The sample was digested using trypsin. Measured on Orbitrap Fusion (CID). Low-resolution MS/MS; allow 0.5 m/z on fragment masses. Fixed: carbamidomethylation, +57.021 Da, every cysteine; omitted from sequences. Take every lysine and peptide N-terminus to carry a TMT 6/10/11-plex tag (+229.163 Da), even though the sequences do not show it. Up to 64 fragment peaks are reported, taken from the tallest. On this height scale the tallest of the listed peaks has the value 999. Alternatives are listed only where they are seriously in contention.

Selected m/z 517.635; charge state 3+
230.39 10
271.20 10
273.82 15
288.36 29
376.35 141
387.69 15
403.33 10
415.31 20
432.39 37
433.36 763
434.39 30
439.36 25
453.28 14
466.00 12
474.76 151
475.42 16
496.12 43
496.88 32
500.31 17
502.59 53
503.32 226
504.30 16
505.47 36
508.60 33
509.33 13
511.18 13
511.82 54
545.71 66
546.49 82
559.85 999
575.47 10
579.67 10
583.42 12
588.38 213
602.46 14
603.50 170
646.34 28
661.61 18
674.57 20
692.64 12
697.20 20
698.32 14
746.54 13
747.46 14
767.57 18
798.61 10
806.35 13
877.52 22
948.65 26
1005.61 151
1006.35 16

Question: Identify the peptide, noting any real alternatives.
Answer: VYAENAAGIGK
Assignment confidence: 99%

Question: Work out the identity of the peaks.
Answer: {"y(1)": 376.35, "y(2)-H2O": 415.31, "y(2)": 433.36, "y(2) isotope": 434.39, "b(6)++": 439.36, "b(7)++": 474.76, "b(8)++": 503.32, "precursor-H2O+++": 511.82, "y(3)": 546.49, "b(9)++": 559.85, "b(10)++": 588.38, "y(4)": 603.50, "y(5)": 674.57, "b(6)": 877.52, "b(7)": 948.65, "b(8)": 1005.61}

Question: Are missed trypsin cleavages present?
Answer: Zero.

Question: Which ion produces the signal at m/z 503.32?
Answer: It is b(8)++ at m/z 503.32: the first 8 residues (VYAENAAG), charge 2+.

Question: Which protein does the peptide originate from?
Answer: Titin (Ttn, A2ASS6), residues 28533 to 28543.